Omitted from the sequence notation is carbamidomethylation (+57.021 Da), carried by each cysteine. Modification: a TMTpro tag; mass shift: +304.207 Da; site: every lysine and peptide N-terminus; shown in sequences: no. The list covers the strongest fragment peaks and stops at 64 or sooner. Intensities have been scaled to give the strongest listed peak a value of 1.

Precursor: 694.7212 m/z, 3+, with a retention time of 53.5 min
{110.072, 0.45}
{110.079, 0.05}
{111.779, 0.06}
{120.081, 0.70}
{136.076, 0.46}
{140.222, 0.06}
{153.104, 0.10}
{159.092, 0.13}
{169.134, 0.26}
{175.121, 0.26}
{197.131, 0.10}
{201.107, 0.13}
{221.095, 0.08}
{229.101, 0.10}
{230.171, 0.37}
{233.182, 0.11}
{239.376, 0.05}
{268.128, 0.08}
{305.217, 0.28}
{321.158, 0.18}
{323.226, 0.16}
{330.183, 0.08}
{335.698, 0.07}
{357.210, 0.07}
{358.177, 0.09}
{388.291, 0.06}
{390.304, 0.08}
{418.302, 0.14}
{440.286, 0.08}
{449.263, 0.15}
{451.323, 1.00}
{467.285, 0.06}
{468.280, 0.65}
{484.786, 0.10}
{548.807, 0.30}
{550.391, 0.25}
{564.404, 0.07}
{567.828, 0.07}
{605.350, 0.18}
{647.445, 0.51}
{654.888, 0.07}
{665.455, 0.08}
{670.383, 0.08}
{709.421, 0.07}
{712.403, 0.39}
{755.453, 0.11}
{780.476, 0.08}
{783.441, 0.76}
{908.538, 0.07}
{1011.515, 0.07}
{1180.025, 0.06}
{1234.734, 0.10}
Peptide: YPFAPMYGGFPVK (99%)
PTMs: only the fixed ones | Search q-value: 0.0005
Peak annotations:
120.081,Imm-F
136.076,Imm-Y
169.134,int PV-CO
197.131,int PV
201.107,int PM-CO
221.095,int YG
229.101,int PM
305.217,cleaved tag
440.286,a1
451.323,y1
468.280,b1
550.391,y2
647.445,y3
712.403,b3
783.441,b4

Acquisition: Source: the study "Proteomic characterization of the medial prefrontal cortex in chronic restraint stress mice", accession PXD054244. Sample species: Mus musculus. Conditions of this sample: material: medial prefrontal cortex. The proteins were cleaved with trypsin. The instrument was Orbitrap Fusion Lumos.